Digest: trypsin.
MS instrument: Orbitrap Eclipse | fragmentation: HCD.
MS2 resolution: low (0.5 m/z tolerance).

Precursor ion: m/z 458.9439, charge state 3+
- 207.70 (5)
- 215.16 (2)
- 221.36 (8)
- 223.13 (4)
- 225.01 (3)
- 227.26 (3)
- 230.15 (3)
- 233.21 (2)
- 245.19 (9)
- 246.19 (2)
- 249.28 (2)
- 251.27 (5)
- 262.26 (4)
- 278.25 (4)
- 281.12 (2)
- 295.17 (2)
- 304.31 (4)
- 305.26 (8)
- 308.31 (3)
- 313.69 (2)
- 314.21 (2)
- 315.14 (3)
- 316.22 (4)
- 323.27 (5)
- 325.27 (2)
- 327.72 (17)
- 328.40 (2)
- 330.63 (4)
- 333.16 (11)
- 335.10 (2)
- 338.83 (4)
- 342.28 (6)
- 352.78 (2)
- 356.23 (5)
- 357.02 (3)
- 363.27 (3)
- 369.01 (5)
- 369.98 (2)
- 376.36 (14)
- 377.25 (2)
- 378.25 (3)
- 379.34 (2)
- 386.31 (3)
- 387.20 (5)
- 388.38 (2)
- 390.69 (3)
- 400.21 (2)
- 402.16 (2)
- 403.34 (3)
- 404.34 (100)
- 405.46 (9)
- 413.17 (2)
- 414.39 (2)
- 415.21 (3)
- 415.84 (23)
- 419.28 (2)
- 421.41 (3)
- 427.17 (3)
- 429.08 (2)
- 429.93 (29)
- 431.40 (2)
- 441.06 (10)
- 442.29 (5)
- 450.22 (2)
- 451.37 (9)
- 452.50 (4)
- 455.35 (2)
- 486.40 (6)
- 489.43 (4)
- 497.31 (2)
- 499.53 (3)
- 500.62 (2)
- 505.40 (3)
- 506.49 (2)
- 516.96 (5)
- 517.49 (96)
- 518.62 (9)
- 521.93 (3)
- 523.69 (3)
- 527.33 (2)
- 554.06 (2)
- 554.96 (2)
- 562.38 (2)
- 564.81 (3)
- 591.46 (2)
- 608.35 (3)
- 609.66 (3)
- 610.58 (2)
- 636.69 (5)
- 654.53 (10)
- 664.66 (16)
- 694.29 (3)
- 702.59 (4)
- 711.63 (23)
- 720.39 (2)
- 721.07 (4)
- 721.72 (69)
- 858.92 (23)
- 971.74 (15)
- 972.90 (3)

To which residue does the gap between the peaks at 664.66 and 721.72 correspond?
With a residue mass of 57.02, glycine (G) matches the gap of 57.06.

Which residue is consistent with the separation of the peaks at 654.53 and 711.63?
The difference is 57.10, which corresponds to glycine (G), residue mass 57.02.

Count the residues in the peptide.
Its length is 10 residues.

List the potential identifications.
(tmtpro)-VIFGHLAASR (very high)

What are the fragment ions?
245.19: y2-NH3; 262.26: y2; 327.72: y6(2+); 333.16: y3 or b3(2+); 376.36: a1; 404.34: y4 or b1; 429.93: y8(2+) or b5(2+); 517.49: y5 or b2; 654.53: y6; 664.66: b3; 711.63: y7; 721.72: b4; 971.74: y9 or b6

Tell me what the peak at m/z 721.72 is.
Identity of m/z 721.72: b4 - the first 4 residues (VIFG), charge 1+.